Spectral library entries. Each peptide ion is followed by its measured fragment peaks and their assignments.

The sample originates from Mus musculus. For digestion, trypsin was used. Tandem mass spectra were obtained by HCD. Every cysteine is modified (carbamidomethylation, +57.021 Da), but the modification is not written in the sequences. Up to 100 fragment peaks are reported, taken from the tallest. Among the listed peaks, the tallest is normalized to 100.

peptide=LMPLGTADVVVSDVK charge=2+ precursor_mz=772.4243
101.071=8
102.055=8
102.623=5
104.053=9 M immonium
110.072=38
112.088=6
120.081=63
121.465=5
122.962=5
129.102=86 y1-18
130.065=8
130.087=41 y1-17
133.043=10
134.238=4
134.245=7
136.076=25
143.118=32
144.724=5
147.113=69 y1
153.103=16
155.082=8
159.077=8
159.092=20
165.470=11
169.097=8
169.134=62
170.651=5
171.113=7
173.129=6
181.097=9
183.149=100
185.164=10
186.124=9
191.810=5
196.852=5
197.128=8
199.108=8
201.124=22
203.067=6
211.144=28
217.137=40 a2
223.154=6
226.155=7
239.114=35
240.135=23
244.093=6
244.166=42
245.095=33
246.181=39 y2
252.230=5
268.166=8
271.179=5
271.378=5
302.136=7
306.145=10
311.172=9
325.187=26
339.194=7
351.202=10
352.197=40
373.209=7
426.199=7
438.271=8
521.624=5
547.308=11 y5
555.272=7
600.338=7
638.027=10
638.359=8
644.670=6
646.378=8 y6
676.377=11
713.416=5
718.355=8
718.696=6
745.445=7 y7
774.863=18
789.464=7
792.949=5
819.098=8
832.408=6
836.429=8
844.398=5
860.470=11 y8
874.795=8
910.441=6
931.506=10 y9
989.485=6
1010.618=6
1089.582=36 y11
1185.678=8
1207.285=5
1211.677=6
1383.785=11
Estimated probability: 99%

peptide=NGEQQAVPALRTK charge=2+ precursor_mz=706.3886
101.071=9 Q immonium
102.055=6 E immonium
104.053=6
110.072=25
120.081=5
129.102=73 y1-18
130.086=24 y1-17
136.076=5
141.102=6
143.254=5
146.063=5
147.113=45 y1
169.097=6
172.072=10 b2
183.113=5
200.139=6
218.150=9
226.119=10
228.134=29
231.097=11
234.145=9
239.114=6
240.098=5
244.129=6
262.119=8
283.103=7 b3-18
288.145=5
288.203=5
301.114=17 b3
314.691=5
333.155=9
336.727=21
342.177=19
343.197=5
344.165=10
365.217=6
366.352=5
394.135=7
403.605=4
416.295=6
419.223=8
429.171=6 b4
473.394=6
489.246=7
489.806=6
557.341=19
607.446=5
628.267=7 b6
628.379=8
685.435=100 y6
686.058=5
784.501=20 y7
787.374=7
855.538=25 y8
935.256=6
963.015=10
983.596=23 y9
1111.653=8 y10
1206.070=7
1283.566=6
Estimated probability: 99%

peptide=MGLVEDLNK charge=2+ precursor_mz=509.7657
101.071=5
101.108=4 K immonium
102.055=7 E immonium
104.053=30 M immonium
110.072=17
115.087=4
120.081=28
126.055=3
127.087=7
129.102=100 y1-18
130.065=12
130.086=23 y1-17
131.082=2
132.081=3
136.076=17
141.102=3
143.118=9
147.113=28 y1
155.081=4
157.097=6
157.134=3
159.092=4
159.113=3
161.074=5 a2
167.081=3
167.118=2
169.098=2
169.134=4
170.060=3
171.113=7
173.128=4
183.149=7
184.108=3
185.092=3
185.165=9
186.124=3
187.087=3
187.108=2
187.144=3
189.069=26 b2
195.076=7
195.113=4
197.129=5
199.108=3
201.123=6
207.113=3
209.092=4
211.144=4
212.103=8
213.160=3
225.160=3
226.119=9
227.103=4
228.134=4
229.118=7
242.186=3
244.129=7 y2-17
244.166=3
245.077=5
248.160=3
251.151=4
254.127=3
257.161=2
258.145=6
260.197=4
261.156=14 y2
264.134=4
266.150=4
268.165=7
270.181=3 internal-GLV
274.157=3 a3
275.208=3
282.145=4
302.153=10 b3
308.160=5
310.669=3
314.171=3
325.187=4
330.203=4
344.145=10 internal-VED
365.217=4
374.239=9 y3
423.222=3
427.255=18
457.229=3 internal-LVED
459.328=3
460.249=3
470.259=5
472.277=4
489.266=7 y4
514.251=3
569.329=7
600.299=2 y5-18
618.309=11 y5
655.449=3
662.324=3
717.378=10 y6
732.307=5
752.507=4
887.485=9 y8
Estimated probability: 99%

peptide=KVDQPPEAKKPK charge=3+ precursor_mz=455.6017
101.072=10 Q immonium
101.108=4 a1
110.072=34
119.082=31
120.081=3
129.066=3
129.102=100 y1-18
130.087=10 y1-17
133.061=6
147.113=16 y1
155.082=2
173.092=3
178.050=2
181.097=2
181.134=3
183.150=9
186.088=2
186.124=3
187.108=2
195.077=11
195.113=6
199.108=5
200.140=12
200.176=2 a2
204.135=15
208.109=2
209.092=3
210.160=2 b2-18
211.144=3 b2-17
212.103=4
212.139=3
213.087=2
215.103=3
223.155=2
226.155=14 y2-18
227.067=3
227.103=10
230.114=15
235.119=6
244.093=10
244.166=22 y2
251.151=3
257.197=7
262.148=2
283.177=5
286.200=3 y5^2
298.140=10 internal-PEA
301.187=51
306.108=2
310.139=4
311.171=2
311.207=2
324.156=4 internal-PPE
325.187=2 b3-18
326.171=4 b3-17
327.166=2
328.234=5 internal-AKK
341.146=2 internal-DQP
343.163=2 internal-VDQ
343.198=6 b3
354.250=4 y3-18
359.156=5
360.224=3
362.183=7
372.261=9 y3
380.193=20
390.243=4 y7-18^2
395.193=3 internal-PPEA
395.714=3
399.248=7 y7^2
408.224=3
409.207=3
420.236=6
426.235=11 internal-PEAK
436.220=2
437.202=2
438.247=5
438.769=6 y8-18^2
447.774=11 y8^2
457.277=3 internal-EAKK
463.229=5
471.257=12 b4
490.241=2
491.224=6
500.355=3 y4
503.291=3 y9-17^2
523.288=7 internal-PPEAK
551.283=2 b5-17
551.330=3
554.331=7 internal-PEAKK
568.310=5 b5
571.393=7 y5
651.383=11 internal-PPEAKK
662.364=4
680.373=10
682.425=3 y6-18
700.436=4 y6
791.406=4
797.489=11 y7
894.542=8 y8
Estimated probability: 99%

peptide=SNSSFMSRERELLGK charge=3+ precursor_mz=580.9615
101.072=9
102.056=5 E immonium
104.053=5 M immonium
105.066=7
110.072=8
115.051=38
120.081=100 F immonium
129.066=6
129.103=78 y1-18
130.087=47 y1-17
136.076=8
141.102=66
143.118=6
147.113=48 y1
157.061=48
157.098=8
167.046=13
169.097=67
174.088=12 a2
185.056=32 b2-17
185.092=9
186.124=17 y2-18
187.108=6 y2-17
199.087=5
201.124=5
202.083=52 b2
204.135=35 y2
207.113=8
215.139=6
217.134=56
233.165=21
240.098=12
243.134=7
244.093=17
245.129=37
256.130=6
258.109=9
258.145=6
260.197=14
261.160=8
271.104=7 b3-18
272.088=8 b3-17
289.115=7 b3
304.129=7
313.115=8
316.166=19
317.219=9 y3
331.125=9
341.110=6
345.141=12
357.177=9
358.212=12
370.245=10
371.229=13
388.255=12
456.174=6
458.225=6
474.184=5
503.285=11
544.315=5 y9^2
545.792=24
575.286=5 parent-17^3
575.620=8 parent-17^3 iso1
587.268=8
601.325=6 y10-17^2
604.331=34
609.834=11 y10^2
619.323=10
644.372=9
647.777=7 b11-17^2
656.292=7 b11^2
662.838=13
674.365=8 y11-18^2
674.859=11 y11-17^2
683.369=24 y11^2
697.351=8
706.354=39
715.362=15
718.376=7 y12-17^2
726.885=34 y12^2
733.373=53
746.861=9
754.865=10
755.376=10
760.865=5 b13-17^2
761.399=13 y13-18^2
761.892=24 y13-17^2
763.376=8
770.401=88 y13^2
775.385=5
788.452=11
789.376=10 b14-17^2
798.382=16
806.891=8
809.904=6
818.912=20 y14-17^2
827.421=16 y14^2
832.906=9
846.458=74
993.526=60
Estimated probability: 99%

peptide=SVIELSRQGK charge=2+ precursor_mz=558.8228
101.072=2 Q immonium
102.055=3 E immonium
103.390=1
103.394=2
110.072=7
112.087=2 R-17 immonium
114.092=7
115.087=3
120.081=1
129.102=14 y1-18
130.087=9 y1-17
136.076=3
141.102=2
147.113=11 y1
157.109=1
157.134=2
159.113=100 a2
166.061=1
169.097=1 b2-18
183.113=1
185.165=4 internal-VI-28
186.124=2 y2-18
187.108=45 b2
197.128=2
204.134=4 y2
207.113=1
213.160=1 internal-VI
215.139=18 internal-IE-28
218.150=1
227.114=3
235.119=2
243.134=19 internal-IE
255.170=3
260.197=2
282.181=2 b3-18
298.140=1
300.192=9 b3
312.156=2
312.646=3
314.182=2 y3-18
315.166=3 y3-17
315.202=2
316.150=1
330.689=3
332.193=2 y3
344.709=7 y6^2
356.218=1 internal-IEL
357.225=2 internal-LSR
395.211=2
400.225=6 y7-18^2
401.239=1 a4
409.207=1
409.230=6 y7^2
411.223=1 b4-18
429.236=4 b4
447.231=5
447.761=2
465.772=16 y8^2
471.266=2 y4-17
486.269=3 internal-ELSR
488.294=5 y4
515.306=1 y9^2
525.269=1
540.289=1
546.305=1
575.326=26 y5
599.352=3
624.288=2
670.401=3 y6-18
671.389=5 y6-17
674.364=1
688.410=48 y6
689.357=8
775.414=2
782.417=2
784.431=2
785.452=3 b7
799.442=8 y7-18
800.431=7 y7-17
802.441=9
803.393=2
817.453=59 y7
894.514=2
912.523=2 y8-18
913.512=5 b8
930.537=47 y8
970.531=1 b9
988.543=1
Estimated probability: 99%